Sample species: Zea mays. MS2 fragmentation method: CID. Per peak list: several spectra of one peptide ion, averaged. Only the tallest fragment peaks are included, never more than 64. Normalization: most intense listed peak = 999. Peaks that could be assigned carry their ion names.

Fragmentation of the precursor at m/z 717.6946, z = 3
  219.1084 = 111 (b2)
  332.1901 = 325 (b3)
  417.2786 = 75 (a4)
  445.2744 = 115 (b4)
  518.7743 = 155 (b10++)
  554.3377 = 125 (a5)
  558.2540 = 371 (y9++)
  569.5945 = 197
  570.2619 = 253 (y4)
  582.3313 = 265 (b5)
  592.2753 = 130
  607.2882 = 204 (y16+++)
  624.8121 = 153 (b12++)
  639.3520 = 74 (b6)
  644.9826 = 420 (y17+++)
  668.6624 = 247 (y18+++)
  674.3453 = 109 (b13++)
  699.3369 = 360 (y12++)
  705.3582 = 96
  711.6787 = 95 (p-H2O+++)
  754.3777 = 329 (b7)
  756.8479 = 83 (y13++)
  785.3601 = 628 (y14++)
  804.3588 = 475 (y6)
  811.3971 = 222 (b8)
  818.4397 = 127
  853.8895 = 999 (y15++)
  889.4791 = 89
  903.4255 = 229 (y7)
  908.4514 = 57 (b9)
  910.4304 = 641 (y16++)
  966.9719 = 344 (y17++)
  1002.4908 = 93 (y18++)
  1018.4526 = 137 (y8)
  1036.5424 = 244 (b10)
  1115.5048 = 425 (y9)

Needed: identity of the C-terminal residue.
Arginine (R).

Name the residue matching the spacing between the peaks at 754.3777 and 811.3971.
The spacing of 57.0194 matches glycine (G), whose residue mass is 57.0215.

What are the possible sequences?
FAIIHGDGPKPDVSFYTMR
Est. probability: 0.99